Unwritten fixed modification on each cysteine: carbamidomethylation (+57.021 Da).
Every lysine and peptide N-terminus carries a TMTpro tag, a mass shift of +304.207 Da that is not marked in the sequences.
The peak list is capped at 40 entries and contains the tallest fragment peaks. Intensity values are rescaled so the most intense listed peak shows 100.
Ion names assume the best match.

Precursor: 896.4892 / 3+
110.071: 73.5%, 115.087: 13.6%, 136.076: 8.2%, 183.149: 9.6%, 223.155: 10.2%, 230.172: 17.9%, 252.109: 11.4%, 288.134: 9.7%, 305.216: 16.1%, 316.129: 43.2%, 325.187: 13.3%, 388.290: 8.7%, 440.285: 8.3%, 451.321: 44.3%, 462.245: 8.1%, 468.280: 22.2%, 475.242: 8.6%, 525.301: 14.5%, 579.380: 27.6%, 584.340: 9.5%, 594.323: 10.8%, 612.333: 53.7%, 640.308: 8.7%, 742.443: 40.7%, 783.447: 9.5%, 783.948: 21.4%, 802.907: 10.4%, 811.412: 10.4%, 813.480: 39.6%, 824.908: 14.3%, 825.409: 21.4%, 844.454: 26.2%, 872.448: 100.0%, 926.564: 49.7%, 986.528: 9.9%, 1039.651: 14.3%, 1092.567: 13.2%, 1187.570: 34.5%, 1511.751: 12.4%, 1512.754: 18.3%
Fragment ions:
872.448 → b5
110.071 → imm H
612.333 → b3
926.564 → y5
451.321 → y1
316.129 → int(PW[+31.9898])
742.443 → y3
813.480 → y4
1187.570 → b7
579.380 → y2
844.454 → a5
468.280 → b1
825.409 → b11 2+ isotope
1512.754 → b10 isotope
305.216 → whole tag
525.301 → b2
824.908 → b11 2+
1039.651 → y6
325.187 → int(PLN)
1511.751 → b10
252.109 → int(NH)
594.323 → b3-H2O
288.134 → int(PW[+31.9898]-CO)
584.340 → a3
640.308 → int(PW[+31.9898]PLN)
440.285 → a1
136.076 → imm Y
462.245 → int(PLNH)
Leading candidate: YGSPYPW[+31.9898]PLNHILAYQK, high
Modified residues: dioxidation on W7
Elemental formula: C116[13C]14H189N25[15N]4O32
Calculated monoisotopic mass: 2686.4405 Da
Bonds covered: 12 of 16
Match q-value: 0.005
Protein: Metaxin-2 (MTX2, O75431)
Order not fixed by the main ion series: P4-Y5, P6-W7, P8-N10

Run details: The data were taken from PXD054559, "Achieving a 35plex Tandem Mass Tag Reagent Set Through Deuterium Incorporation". The biological material was derived from Homo sapiens. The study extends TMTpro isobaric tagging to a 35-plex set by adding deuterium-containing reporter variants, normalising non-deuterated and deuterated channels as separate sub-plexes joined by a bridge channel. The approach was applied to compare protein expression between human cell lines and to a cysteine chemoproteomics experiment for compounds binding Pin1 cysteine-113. Recorded for this sample: material: cells. Proteins were subjected to digestion with trypsin. Method used for fragmentation: HCD.